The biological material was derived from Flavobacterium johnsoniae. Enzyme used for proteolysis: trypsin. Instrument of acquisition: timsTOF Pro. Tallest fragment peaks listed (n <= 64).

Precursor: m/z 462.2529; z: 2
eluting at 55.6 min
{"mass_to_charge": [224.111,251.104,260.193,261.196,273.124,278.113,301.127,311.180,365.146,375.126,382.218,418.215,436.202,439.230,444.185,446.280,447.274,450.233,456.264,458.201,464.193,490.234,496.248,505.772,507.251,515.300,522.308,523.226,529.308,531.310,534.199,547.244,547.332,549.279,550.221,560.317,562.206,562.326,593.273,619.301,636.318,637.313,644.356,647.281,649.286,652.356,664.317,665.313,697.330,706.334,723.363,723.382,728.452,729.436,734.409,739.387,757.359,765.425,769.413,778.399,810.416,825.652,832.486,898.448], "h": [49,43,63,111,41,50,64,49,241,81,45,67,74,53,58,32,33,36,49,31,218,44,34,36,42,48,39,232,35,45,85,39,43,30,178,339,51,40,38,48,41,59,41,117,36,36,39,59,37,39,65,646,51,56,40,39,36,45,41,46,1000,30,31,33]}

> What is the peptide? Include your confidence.
ISYNWLK, probability 98%

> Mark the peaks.
mz,ion
260.193,y2
365.146,internal SYN
446.280,y3
464.193,internal YNW
560.317,y4
636.318,a5
647.281,b5-NH3
664.317,b5
723.382,y5
810.416,y6

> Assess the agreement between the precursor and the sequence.
The expected m/z is 462.2529, making the error 0.0 ppm.